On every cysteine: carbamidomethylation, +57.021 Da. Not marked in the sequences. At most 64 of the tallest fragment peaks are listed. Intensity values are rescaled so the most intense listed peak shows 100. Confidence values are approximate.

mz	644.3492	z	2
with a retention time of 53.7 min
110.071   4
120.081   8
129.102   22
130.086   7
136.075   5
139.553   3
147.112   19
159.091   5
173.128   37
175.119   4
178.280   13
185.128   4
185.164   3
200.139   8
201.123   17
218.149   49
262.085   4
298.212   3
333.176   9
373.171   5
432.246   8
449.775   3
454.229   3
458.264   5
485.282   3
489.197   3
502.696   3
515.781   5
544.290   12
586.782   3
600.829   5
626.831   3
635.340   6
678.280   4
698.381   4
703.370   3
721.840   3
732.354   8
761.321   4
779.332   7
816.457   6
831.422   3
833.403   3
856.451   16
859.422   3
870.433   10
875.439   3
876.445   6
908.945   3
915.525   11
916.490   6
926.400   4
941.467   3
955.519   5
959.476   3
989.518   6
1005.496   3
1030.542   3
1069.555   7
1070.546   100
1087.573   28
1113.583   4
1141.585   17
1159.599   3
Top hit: SLGDVLRDVDAK
Confidence in the match: very high
Calculated mass: 1286.6830 Da | Precursor error: +0.6 ppm | Matched intensity: 72% | Bond coverage: 10 of 11 | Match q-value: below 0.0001 | Precursor neutral mass: 1286.684 Da
Peak labels:
m/z 1070.546: b10+
m/z 218.149: y2+
m/z 173.128: a2+
m/z 1087.573: y10+
m/z 129.102: y1-H2O+
m/z 147.112: y1+
m/z 1141.585: b11+
m/z 201.123: b2+
m/z 856.451: b8+
m/z 544.290: y10++
m/z 915.525: y8+
m/z 333.176: y3+
m/z 200.139: y2-H2O+
m/z 432.246: y4+
m/z 130.086: y1-NH3+
m/z 1069.555: y10-H2O+
m/z 816.457: y7+
m/z 635.340: prec-H2O++
m/z 458.264: y8++
m/z 373.171: b4+
m/z 600.829: y11++
m/z 515.781: y9++
m/z 955.519: b9+
m/z 1113.583: a11+
m/z 703.370: y6+
m/z 454.229: b5-H2O+
m/z 1030.542: y9+

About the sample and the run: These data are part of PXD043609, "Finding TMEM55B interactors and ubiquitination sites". The specimen is from Homo sapiens. The sample: strain: U2OS; material: cells; genotype: overexpression of TMEM55B-GFP; extract: GFP immunoprecipitation, gel bands. Digestion was done with trypsin. Note that the data were acquired on Orbitrap Fusion Lumos with HCD fragmentation.